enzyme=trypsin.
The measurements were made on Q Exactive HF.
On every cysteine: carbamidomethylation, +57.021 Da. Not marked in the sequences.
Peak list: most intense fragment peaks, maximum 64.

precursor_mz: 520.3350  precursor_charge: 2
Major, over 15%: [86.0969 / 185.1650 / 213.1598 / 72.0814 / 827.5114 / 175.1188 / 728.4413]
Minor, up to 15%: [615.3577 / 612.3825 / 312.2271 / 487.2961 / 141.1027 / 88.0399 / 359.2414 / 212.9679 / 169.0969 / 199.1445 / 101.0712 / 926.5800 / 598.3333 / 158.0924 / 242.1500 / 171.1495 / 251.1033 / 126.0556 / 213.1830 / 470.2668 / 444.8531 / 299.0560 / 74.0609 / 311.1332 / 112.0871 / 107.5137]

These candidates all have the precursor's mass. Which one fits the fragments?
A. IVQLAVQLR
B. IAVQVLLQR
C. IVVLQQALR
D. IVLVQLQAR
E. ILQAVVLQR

C
The matched b and y ions number 4 for A, 2 for B, 9 for C, 6 for D and 2 for E.

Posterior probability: 0.99
Explained peaks: immonium L/I 86.0969 | a2 185.1650 | b2 213.1598 | immonium V 72.0814 | y7 827.5114 | y1 175.1188 | y6 728.4413 | y5 615.3577 | b3 312.2271 | y4 487.2961 | y3 359.2414 | internal-VV 199.1445 | immonium Q 101.0712 | y8 926.5800 | y5-NH3 598.3333 | y1-NH3 158.0924 | internal-LQ 242.1500 | internal-VV-CO 171.1495 | y4-NH3 470.2668 | immonium R-NH3 112.0871